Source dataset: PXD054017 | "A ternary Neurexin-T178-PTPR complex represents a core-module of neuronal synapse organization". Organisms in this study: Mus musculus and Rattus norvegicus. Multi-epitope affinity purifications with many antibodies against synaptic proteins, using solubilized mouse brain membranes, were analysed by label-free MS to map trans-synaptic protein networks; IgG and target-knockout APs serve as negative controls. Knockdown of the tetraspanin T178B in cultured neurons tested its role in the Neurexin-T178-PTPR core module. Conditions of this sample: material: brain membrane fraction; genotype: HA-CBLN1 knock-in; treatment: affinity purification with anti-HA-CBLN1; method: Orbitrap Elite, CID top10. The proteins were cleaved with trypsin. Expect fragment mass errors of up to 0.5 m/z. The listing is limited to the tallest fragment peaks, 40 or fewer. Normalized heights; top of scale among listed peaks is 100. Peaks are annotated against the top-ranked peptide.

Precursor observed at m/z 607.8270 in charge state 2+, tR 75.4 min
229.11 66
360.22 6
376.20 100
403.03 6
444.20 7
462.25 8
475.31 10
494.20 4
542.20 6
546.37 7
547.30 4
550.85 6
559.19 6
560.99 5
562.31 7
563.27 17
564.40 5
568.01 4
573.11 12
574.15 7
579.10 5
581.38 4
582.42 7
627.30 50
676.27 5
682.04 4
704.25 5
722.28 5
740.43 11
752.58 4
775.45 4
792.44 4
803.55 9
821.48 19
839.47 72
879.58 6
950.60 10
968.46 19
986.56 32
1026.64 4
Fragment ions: {"229.11": "y2", "376.20": "y3", "462.25": "b5-H2O", "475.31": "y4", "627.30": "b6", "722.28": "b7-H2O", "740.43": "b7", "792.44": "y7", "821.48": "b8-H2O", "839.47": "b8", "879.58": "y8", "968.46": "b9-H2O", "986.56": "b9", "1026.64": "y9"}
Putative peptide: STFSGFLVFPL - 99%
PTMs: none | Molecular formula: C61H87N11O15 | Monoisotopic mass: 1213.6383 Da | Precursor error: +0.9 ppm